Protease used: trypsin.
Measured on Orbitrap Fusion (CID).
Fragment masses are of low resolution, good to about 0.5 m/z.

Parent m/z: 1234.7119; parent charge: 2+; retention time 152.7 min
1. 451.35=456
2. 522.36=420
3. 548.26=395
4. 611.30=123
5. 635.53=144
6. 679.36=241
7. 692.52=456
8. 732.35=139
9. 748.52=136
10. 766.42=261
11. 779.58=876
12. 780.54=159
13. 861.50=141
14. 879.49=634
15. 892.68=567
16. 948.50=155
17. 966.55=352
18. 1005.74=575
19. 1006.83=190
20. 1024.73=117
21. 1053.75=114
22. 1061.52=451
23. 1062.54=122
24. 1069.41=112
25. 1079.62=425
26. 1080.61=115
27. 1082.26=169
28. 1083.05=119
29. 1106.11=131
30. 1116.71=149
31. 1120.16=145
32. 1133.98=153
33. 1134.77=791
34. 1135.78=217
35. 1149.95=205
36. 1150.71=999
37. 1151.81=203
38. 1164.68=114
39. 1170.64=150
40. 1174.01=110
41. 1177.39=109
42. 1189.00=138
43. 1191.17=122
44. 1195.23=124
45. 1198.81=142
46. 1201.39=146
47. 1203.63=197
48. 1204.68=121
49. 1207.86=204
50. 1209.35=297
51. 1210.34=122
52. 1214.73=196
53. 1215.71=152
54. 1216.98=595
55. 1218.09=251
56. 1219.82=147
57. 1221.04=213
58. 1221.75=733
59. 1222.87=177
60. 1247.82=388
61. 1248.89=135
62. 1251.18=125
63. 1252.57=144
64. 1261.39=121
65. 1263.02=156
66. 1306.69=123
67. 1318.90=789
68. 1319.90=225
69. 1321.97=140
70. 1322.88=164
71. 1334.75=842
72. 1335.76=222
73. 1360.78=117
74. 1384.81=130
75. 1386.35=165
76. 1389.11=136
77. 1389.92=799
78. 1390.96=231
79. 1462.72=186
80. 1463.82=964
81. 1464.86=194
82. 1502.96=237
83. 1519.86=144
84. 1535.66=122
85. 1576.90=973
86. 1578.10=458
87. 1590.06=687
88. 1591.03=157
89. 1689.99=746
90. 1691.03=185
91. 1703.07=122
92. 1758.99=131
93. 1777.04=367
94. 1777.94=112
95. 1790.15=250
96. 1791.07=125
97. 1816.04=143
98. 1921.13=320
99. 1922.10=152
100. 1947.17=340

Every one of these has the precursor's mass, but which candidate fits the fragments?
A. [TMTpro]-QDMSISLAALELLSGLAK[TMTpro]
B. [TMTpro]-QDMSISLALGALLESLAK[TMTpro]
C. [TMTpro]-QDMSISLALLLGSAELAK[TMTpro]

A
b and y ions that find a matching peak: 30 for A, 18 for B and 18 for C.

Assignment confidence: 99%
Interpreted peaks: 451.35 = y1, 522.36 = y2, 548.26 = b2, 635.53 = y3, 679.36 = b3, 692.52 = y4, 766.42 = b4, 779.58 = y5, 780.54 = y5 M+1, 861.50 = b5-18, 879.49 = b5, 892.68 = y6, 948.50 = b6-18, 966.55 = b6, 1005.74 = y7, 1006.83 = y7 M+1, 1061.52 = b7-18, 1079.62 = b7, 1080.61 = b7 M+1, 1116.71 = y8-18, 1134.77 = y8, 1135.78 = y8 M+1, 1150.71 = b8, 1151.81 = b8 M+1, 1203.63 = b9-18, 1221.75 = b9, 1222.87 = b9 M+1, 1247.82 = y9, 1248.89 = y9 M+1, 1318.90 = y10, 1319.90 = y10 M+1, 1334.75 = b10, 1335.76 = b10 M+1, 1389.92 = y11, 1390.96 = y11 M+1, 1463.82 = b11, 1464.86 = b11 M+1, 1502.96 = y12, 1576.90 = b12, 1590.06 = y13, 1591.03 = y13 M+1, 1689.99 = b13, 1691.03 = b13 M+1, 1703.07 = y14, 1758.99 = b14-18, 1777.04 = b14, 1777.94 = b14 M+1, 1790.15 = y15, 1791.07 = y15 M+1, 1816.04 = b15-18, 1921.13 = y16, 1922.10 = y16 M+1, 1947.17 = b16